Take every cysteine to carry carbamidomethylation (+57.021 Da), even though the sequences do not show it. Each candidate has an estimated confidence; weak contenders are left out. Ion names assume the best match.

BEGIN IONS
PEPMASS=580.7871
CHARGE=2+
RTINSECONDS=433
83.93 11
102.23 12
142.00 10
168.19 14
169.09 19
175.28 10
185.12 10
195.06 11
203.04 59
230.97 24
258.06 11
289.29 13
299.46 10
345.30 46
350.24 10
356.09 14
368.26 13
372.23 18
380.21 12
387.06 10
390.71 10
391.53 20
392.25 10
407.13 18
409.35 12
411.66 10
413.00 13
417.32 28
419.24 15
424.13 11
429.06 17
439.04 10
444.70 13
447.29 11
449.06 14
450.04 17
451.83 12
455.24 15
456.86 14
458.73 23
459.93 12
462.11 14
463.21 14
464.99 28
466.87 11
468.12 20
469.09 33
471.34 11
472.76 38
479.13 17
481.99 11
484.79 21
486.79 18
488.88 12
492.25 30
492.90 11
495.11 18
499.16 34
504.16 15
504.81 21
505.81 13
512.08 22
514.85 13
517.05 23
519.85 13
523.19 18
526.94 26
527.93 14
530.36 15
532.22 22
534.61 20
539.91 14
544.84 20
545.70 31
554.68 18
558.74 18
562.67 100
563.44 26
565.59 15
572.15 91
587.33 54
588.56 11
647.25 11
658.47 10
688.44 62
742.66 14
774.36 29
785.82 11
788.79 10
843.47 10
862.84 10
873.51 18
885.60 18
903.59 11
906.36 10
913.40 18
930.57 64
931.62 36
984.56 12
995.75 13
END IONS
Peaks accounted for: y1 at 175.28, y2 at 289.29, y3 at 417.32, y4 at 530.36, y5 at 587.33, y6 at 688.44, y8 at 873.51, y9 at 930.57, b2 at 230.97, b4 at 345.30, b5-H2O at 455.24, a2 at 203.04, prec-H2O 2+ at 572.15, y9 isotope at 931.62
Top candidate: TEGGQTGIQNR
Assignment confidence: 99%
Modifications: none | Molecular formula: C45H77N17O19 | Calculated mass: 1159.5582 Da | Mass error: +1.3 ppm | Share of listed intensity explained: 27% | Bond coverage: 9 of 10 | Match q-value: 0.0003 | Protein: Zinc finger, C3HC4 type (RING finger) domain-containing protein (TGME49_229440, S8GB95) | Protein positions: 367-377 | Measured neutral mass: 1159.560 Da | Stretches of unproven order: T1-E2

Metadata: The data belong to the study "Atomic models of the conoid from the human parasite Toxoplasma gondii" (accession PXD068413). The sample analysed here came from Toxoplasma gondii. Digested with trypsin. The peptides were measured on Orbitrap Eclipse. Fragments were measured at unit resolution, so match them within 0.5 m/z.